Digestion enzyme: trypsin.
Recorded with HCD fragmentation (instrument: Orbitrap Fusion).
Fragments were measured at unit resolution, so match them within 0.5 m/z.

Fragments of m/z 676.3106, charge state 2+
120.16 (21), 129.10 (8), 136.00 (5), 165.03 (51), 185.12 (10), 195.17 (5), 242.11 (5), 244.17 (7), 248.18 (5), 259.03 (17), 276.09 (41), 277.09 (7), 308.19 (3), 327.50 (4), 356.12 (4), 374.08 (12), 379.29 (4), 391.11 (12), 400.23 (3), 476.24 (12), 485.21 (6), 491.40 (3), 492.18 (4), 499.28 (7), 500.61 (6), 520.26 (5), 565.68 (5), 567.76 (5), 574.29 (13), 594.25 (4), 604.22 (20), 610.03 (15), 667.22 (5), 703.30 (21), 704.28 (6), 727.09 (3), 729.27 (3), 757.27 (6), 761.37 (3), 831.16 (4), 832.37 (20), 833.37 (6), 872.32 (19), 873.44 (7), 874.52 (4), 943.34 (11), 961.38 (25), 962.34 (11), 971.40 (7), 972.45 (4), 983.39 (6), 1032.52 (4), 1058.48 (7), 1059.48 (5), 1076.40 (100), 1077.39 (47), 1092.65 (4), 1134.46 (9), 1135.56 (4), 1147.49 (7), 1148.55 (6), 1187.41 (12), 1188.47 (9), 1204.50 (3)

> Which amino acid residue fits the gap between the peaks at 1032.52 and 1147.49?
The separation is 114.97, consistent with aspartate (D) at residue mass 115.03.

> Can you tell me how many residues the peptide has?
The peptide has 11 residues.

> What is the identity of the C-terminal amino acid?
Residue: serine (S).

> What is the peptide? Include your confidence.
- FQDEEVQRDVS | almost certain

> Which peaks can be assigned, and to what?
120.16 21 unknown
129.10 8 unknown
136.00 5 unknown
165.03 51 unknown
185.12 10 unknown
195.17 5 unknown
242.11 5 unknown
244.17 7 unknown
248.18 5 a2
259.03 17 b2-NH3
276.09 41 b2
277.09 7 unknown
308.19 3 unknown
327.50 4 unknown
356.12 4 unknown
374.08 12 b3-NH3
379.29 4 unknown
391.11 12 b3
400.23 3 unknown
476.24 12 y4
485.21 6 unknown
491.40 3 unknown
492.18 4 a4
499.28 7 unknown
500.61 6 unknown
520.26 5 b4
565.68 5 unknown
567.76 5 unknown
574.29 13 b9²⁺
594.25 4 unknown
604.22 20 y5
610.03 15 unknown
667.22 5 p-H2O²⁺
703.30 21 y6
704.28 6 y6+i
727.09 3 unknown
729.27 3 unknown
757.27 6 unknown
761.37 3 unknown
831.16 4 unknown
832.37 20 y7
833.37 6 y7+i
872.32 19 unknown
873.44 7 unknown
874.52 4 unknown
943.34 11 y8-H2O
961.38 25 y8
962.34 11 y8+i
971.40 7 unknown
972.45 4 unknown
983.39 6 unknown
1032.52 4 b8
1058.48 7 y9-H2O
1059.48 5 unknown
1076.40 100 y9
1077.39 47 y9+i
1092.65 4 unknown
1134.46 9 unknown
1135.56 4 unknown
1147.49 7 b9
1148.55 6 b9+i
1187.41 12 y10-NH3
1188.47 9 y10-NH3+i
1204.50 3 y10

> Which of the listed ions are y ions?
y4, y5, y6, y7, y8, y9 and y10.

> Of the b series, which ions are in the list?
b2, b3, b4, b8 and b9.

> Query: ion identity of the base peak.
m/z: 1076.40 | Ion: y9 | Description: the last 9 residues (DEEVQRDVS), charge 1+

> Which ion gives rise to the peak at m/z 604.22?
You are looking at y5 at m/z 604.22, which corresponds to the last 5 residues (QRDVS), charge 1+.